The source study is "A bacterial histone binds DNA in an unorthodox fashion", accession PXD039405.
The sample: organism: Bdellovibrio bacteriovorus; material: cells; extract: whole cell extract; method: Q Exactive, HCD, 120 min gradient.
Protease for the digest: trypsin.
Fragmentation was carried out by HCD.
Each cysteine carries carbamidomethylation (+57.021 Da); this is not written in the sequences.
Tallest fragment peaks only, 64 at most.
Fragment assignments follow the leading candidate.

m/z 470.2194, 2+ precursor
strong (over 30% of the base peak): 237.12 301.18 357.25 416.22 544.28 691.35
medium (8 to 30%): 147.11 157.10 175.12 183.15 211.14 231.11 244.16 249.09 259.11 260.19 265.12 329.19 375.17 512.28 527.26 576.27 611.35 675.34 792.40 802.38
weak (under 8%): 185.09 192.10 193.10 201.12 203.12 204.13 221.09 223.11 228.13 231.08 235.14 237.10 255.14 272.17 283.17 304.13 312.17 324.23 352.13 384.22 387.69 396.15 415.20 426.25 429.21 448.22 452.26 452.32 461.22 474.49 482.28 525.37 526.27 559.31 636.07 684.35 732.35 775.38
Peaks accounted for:
y1: 175.12
y2: 272.17
y3: 329.19
y4: 416.22
y5: 544.28
y6: 691.35
y7: 792.40
b2: 249.09
b3: 396.15
y2-17: 255.14
y3-17: 312.17
y5-18: 526.27
y5-17: 527.26
y7-18^2: 387.69
b2-64: 185.09
b2-18: 231.08
a2: 221.09
prec-18^2: 461.22
First choice: M(ox)TFQSGPR
Confidence: 0.99
Modified residues: oxidation on M1
Formula: C39H62N12O13S
Precursor mass error: -4.0 ppm
Matched intensity: 30%
Stretches of unproven order: none
Likely interfering peptide: TYVGAM(ox)PGK/2 at m/z 470.23, with y1 147.11, y2 204.13, b2 265.12, y3 301.18, y4 448.22, y6 576.27, y7 675.34